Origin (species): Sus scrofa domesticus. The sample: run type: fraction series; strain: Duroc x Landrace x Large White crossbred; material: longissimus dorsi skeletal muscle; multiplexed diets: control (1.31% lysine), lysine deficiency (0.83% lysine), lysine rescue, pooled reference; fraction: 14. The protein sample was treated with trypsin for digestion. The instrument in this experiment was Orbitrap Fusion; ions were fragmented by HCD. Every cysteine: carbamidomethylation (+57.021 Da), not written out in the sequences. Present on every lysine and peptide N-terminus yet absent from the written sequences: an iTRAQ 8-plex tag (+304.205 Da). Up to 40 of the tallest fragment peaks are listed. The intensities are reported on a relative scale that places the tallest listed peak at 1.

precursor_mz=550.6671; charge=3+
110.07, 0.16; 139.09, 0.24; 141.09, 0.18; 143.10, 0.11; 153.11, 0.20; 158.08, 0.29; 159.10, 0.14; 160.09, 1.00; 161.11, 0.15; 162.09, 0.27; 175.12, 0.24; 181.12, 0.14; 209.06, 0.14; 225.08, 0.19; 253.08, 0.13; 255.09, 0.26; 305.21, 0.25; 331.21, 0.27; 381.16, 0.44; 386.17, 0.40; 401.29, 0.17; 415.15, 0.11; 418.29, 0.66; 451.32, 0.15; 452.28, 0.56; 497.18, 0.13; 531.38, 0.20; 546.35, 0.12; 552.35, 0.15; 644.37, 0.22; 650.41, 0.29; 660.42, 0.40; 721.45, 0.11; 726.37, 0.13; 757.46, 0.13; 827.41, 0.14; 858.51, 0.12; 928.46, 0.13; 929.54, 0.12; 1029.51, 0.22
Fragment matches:
  175.12 y1
  401.29 y3
  452.28 b1
  644.37 y5
  650.41 b3
  721.45 b4
  757.46 y6
  858.51 y7
  929.54 y8
Ranked matches: {"FVVAATLQDIIR": 0.99}
Modified residues: only the fixed ones | Elemental formula: C69[13C]7H128N19[15N]O20 | Theoretical neutral mass: 1648.9819 Da | Error: -1.5 ppm | Backbone bonds with an ion: 8 of 11 | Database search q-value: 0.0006 | Residues the ladder does not order: Q8-D9